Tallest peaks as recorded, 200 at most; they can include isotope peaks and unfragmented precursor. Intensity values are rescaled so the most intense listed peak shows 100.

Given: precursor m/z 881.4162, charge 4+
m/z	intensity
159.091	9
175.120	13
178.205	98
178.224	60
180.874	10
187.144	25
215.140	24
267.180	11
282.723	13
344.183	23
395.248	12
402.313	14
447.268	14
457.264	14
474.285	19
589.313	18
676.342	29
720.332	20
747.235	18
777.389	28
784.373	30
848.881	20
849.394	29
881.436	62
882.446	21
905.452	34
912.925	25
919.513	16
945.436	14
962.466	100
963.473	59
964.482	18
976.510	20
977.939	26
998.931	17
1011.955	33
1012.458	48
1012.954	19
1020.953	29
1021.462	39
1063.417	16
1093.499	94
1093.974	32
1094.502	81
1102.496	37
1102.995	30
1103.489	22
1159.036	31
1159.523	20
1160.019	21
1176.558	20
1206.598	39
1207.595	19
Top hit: FISHATC(cam)HDSLGLQEQESYLIMGQTSDLWR
Posterior probability: 99%
Modifications: carbamidomethylation on C7
Molecular formula: C153H232N42O50S2
Calculated monoisotopic mass: 3521.6344 Da
Share of listed intensity explained: 63%
Backbone bonds with an ion: 15 of 29
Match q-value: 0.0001
Order not shown by the fragments: F1-L13, E17-S18, L28-W29
Explained peaks:
imm W: 159.091
y1: 175.120
y3-17: 457.264
y3: 474.285
y4: 589.313
y5: 676.342
b13(2+): 720.332
y6: 777.389
b14(2+): 784.373
b15(2+): 848.881
y7: 905.452
b16(2+): 912.925
y8-17: 945.436
y8: 962.466
y8 isotope: 963.473
y8 2nd isotope: 964.482
b18-18(2+): 1011.955
b18-17(2+): 1012.458
b18-17(2+) isotope: 1012.954
b18(2+): 1020.953
b18(2+) isotope: 1021.462
y9: 1093.499
b19-17(2+): 1093.974
y9 isotope: 1094.502
b19(2+): 1102.496
b19(2+) isotope: 1102.995
b19(2+) 2nd isotope: 1103.489
b20(2+): 1159.036
y10: 1206.598
y10 isotope: 1207.595

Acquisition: The specimen is from Macaca mulatta. Recorded for this sample: material: depleted plasma; health: cortical injury of primary motor cortex; time: 14 days after injury (before second infusion). Protein digestion was performed with trypsin. Measured on Orbitrap Fusion Lumos (HCD).